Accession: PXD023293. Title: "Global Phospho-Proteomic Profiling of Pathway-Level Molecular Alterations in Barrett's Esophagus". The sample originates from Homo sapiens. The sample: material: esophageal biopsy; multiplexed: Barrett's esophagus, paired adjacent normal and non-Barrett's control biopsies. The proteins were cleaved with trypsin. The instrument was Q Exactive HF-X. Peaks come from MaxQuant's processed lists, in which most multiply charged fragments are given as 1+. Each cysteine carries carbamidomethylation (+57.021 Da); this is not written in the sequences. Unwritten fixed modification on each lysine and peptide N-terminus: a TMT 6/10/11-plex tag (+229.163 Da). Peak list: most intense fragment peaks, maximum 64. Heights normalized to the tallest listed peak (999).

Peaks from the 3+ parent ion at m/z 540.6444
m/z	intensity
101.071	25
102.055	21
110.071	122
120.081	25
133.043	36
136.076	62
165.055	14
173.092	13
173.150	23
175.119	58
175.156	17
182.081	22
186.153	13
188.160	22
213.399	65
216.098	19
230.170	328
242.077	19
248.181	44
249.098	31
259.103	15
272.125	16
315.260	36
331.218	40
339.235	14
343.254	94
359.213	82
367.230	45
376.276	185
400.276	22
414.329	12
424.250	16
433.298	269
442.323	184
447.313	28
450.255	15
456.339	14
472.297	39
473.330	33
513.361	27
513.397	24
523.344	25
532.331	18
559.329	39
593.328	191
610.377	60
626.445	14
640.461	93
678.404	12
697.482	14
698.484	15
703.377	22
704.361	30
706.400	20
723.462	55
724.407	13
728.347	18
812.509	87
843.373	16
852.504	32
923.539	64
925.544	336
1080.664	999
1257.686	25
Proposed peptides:
#1 IVVVGDSQCGK (firm)
Modified residues: only the fixed ones; Chemical formula: C64[13C]8H124N16[15N]2O21S; Explained intensity: 38%; Cleavages seen: 8 of 10; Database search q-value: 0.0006; Taxon: Homo sapiens; Precursor neutral mass: 1618.911 Da
Assignments:
230.170  whole tag
433.298  y2
593.328  y3
376.276  y1
442.323  b2
343.254  b1
640.461  b4
812.509  b6
133.043  immonium C(cam)
315.260  a1
704.361  y4-17
101.071  immonium Q
513.397  a3
703.377  y4-18
272.125  internal VGD
697.482  b5
414.329  a2